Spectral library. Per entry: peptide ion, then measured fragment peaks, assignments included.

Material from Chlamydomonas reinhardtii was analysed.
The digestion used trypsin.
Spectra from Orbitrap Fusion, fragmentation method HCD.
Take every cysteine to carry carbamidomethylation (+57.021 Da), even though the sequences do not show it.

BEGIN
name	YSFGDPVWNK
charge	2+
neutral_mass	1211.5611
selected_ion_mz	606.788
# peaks
120.081, 0.438 "immonium F" | 129.102, 0.097 "y1-H2O" | 136.076, 0.799 "immonium Y" | 147.113, 0.097 "y1" | 150.781, 0.104 | 150.787, 0.067 | 152.057, 0.064 | 159.092, 0.060 "immonium W" | 173.128, 0.072 | 173.481, 0.536
175.119, 0.074 | 178.086, 0.094 | 183.113, 0.085 | 197.129, 0.086 "int(PV)" | 205.097, 0.064 "int(FG)" | 207.112, 0.120 "int(SF-CO)" | 215.139, 0.063 | 217.134, 0.065 | 221.084, 0.099 | 223.108, 0.411 "a2"
228.134, 0.206 | 229.119, 0.079 | 235.108, 0.065 "int(SF)" | 243.134, 0.154 | 251.103, 0.291 "b2" | 253.177, 0.085 | 261.156, 0.161 "y2" | 299.061, 0.070 | 299.171, 0.061 | 320.124, 0.095 "int(FGD)"
322.245, 0.059 | 326.243, 0.066 | 342.202, 0.081 | 383.193, 0.062 | 383.208, 0.081 "int(PVW)" | 443.260, 0.076 | 447.234, 0.270 "y3" | 481.739, 0.154 "y8²⁺" | 483.267, 0.109 | 483.290, 0.058
498.237, 0.057 "int(DPVW)" | 570.219, 0.115 "b5" | 581.945, 0.063 | 588.811, 0.059 | 616.989, 0.057 | 636.833, 0.295 | 637.335, 1.000 | 643.356, 0.729 "y5" | 694.347, 0.091 | 694.847, 0.214
702.324, 0.098 | 758.383, 0.061 "y6" | 759.369, 0.114 | 759.871, 0.128 | 794.385, 0.059 | 794.889, 0.308 | 815.406, 0.310 "y7" | 851.908, 0.133 | 852.405, 0.279 | 852.493, 0.111
962.473, 0.347 "y8" | 1049.504, 0.187 "y9" | 1101.920, 0.063 | 1201.102, 0.064
END
Confidence: high

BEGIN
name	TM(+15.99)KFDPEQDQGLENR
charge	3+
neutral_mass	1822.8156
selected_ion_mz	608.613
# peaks
172.013, 0.068 | 173.481, 1.000 | 173.485, 0.178 | 204.811, 0.067 | 214.053, 0.086 | 221.084, 0.090 | 280.144, 0.070 | 289.162, 0.082 "y2" | 301.395, 0.068 | 307.131, 0.071
314.461, 0.077 | 354.017, 0.069 | 370.867, 0.079 | 400.566, 0.078 | 418.204, 0.073 "y3" | 429.006, 0.066 | 433.192, 0.090 "b7²⁺" | 482.426, 0.074 | 543.262, 0.073 | 548.877, 0.070
573.487, 0.067 | 577.817, 0.070 | 588.310, 0.285 "y5" | 593.277, 0.120 "y10²⁺" | 615.717, 0.074 | 639.280, 0.126 "b5" | 703.888, 0.069 | 716.369, 0.116 "y6" | 741.918, 0.070 | 747.432, 0.068
807.767, 0.067 | 825.327, 0.068 | 830.286, 0.078 | 831.399, 0.105 "y7" | 854.785, 0.067 | 865.373, 0.070 "b7" | 887.134, 0.068 | 889.207, 0.069 | 942.430, 0.071 "y8-NH3" | 947.981, 0.067
971.293, 0.080 | 1041.462, 0.067 | 1110.204, 0.071 | 1161.839, 0.074 | 1185.554, 0.069 "y10" | 1245.408, 0.069 | 1283.754, 0.069 | 1361.315, 0.068 | 1388.221, 0.104 | 1395.394, 0.077
1403.310, 0.081 | 1452.367, 0.084 | 1480.936, 0.071 | 1489.138, 0.067 | 1515.038, 0.071 | 1561.903, 0.074 | 1646.736, 0.068 | 1666.804, 0.069 | 1702.438, 0.077 | 1706.580, 0.078
1713.744, 0.073 | 1714.832, 0.076 | 1757.780, 0.072 | 1814.414, 0.068
END
Confidence: high